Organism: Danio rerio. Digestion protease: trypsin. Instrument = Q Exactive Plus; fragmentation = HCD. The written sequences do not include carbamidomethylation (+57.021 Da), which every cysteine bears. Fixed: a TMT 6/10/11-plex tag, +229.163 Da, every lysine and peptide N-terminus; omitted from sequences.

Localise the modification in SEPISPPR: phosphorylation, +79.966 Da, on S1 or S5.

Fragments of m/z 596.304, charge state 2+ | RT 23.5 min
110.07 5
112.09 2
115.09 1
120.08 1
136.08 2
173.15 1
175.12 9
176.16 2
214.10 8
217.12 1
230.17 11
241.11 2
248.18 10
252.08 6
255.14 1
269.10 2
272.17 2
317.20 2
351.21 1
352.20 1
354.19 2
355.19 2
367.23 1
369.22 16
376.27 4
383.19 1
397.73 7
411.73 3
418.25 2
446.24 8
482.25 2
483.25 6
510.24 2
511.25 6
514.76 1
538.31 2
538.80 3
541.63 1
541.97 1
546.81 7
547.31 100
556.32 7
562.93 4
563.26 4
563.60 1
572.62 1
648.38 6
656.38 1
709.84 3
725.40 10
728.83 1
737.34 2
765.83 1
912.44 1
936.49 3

For b1 at 317.20, b2 at 446.24 and b4 at 656.38, S5 gives a match and placement on S1 gives none. The modification lies on S5, hence SEPIS[Phospho]PPR.

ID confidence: confident, 99%
Labelled peaks:
ion	m/z
imm R-NH3	112.09
y1	175.12
intact tag	230.17
y2-NH3	255.14
y2	272.17
b1	317.20
y3-H2O	351.21
y3-NH3	352.20
y3	369.22
a2	418.25
b2	446.24
precursor-H3PO4(2+)	547.31
y6-H3PO4	648.38
b4	656.38
b5-H3PO4	725.40